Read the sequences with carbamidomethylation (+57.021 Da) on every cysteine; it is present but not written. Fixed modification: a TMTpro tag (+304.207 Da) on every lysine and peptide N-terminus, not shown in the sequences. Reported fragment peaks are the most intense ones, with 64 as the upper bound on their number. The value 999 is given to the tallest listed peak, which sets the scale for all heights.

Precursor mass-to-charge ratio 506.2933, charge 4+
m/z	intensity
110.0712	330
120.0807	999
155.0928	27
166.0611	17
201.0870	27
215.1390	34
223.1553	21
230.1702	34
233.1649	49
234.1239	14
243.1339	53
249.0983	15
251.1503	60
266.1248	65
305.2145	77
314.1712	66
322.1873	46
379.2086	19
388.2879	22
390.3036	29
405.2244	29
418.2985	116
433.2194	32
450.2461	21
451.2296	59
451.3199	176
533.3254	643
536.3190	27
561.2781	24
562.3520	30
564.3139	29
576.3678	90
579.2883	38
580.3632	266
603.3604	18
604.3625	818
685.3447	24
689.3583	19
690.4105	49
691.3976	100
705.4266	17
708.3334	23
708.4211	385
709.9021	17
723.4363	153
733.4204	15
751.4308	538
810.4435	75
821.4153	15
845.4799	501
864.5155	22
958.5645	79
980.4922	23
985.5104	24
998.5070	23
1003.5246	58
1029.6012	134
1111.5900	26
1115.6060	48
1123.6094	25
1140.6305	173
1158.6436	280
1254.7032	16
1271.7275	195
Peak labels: 120.0807 -> immonium F, 604.3625 -> b(3), 533.3254 -> b(2), 751.4308 -> b(4), 845.4799 -> y(4), 708.4211 -> y(3), 110.0712 -> immonium H, 1158.6436 -> y(7), 580.3632 -> y(2), 1271.7275 -> y(8), 451.3199 -> y(1), 1140.6305 -> y(7)-H2O, 723.4363 -> a(4), 1029.6012 -> y(6), 418.2985 -> b(1), 691.3976 -> y(3)-NH3, 576.3678 -> a(3), 958.5645 -> y(5), 305.2145 -> whole tag, 314.1712 -> internal IEA, 266.1248 -> internal HQ, 251.1503 -> internal LH, 451.2296 -> internal EALH, 243.1339 -> internal IE, 690.4105 -> y(3)-H2O, 322.1873 -> internal ALH, 215.1390 -> internal IE-CO, 562.3520 -> y(2)-H2O, 390.3036 -> a(1), 201.0870 -> internal EA, 864.5155 -> b(5), 450.2461 -> internal ALHQ, 223.1553 -> internal LH-CO, 379.2086 -> internal LHQ, 709.9021 -> y(9)++, 1254.7032 -> y(8)-NH3, 733.4204 -> b(4)-H2O
Assignment: LDAFIEALHQEK
P(correct): 99%
Mods: only the fixed ones
Formula: C80[13C]14H150N18[15N]4O26
Theoretical neutral mass: 2021.1443 Da
Mass error: -0.1 ppm
Explained intensity: 90%
Bond coverage: 11 of 11
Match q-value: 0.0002
Protein: Dynamin-like GTPase OPA1, mitochondrial (Opa1, Q2TA68)
Location: 949-960
Organism: Rattus norvegicus

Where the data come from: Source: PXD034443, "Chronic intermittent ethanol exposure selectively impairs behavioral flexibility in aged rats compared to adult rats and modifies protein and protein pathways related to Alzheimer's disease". Derived from Rattus norvegicus. Recorded for this sample: material: hippocampus; time: young adult (8 weeks old at start); tmt mix: ethanol gavage and water gavage rats; fraction: 13. enzyme=trypsin. The experiment used Q Exactive HF as its mass spectrometer.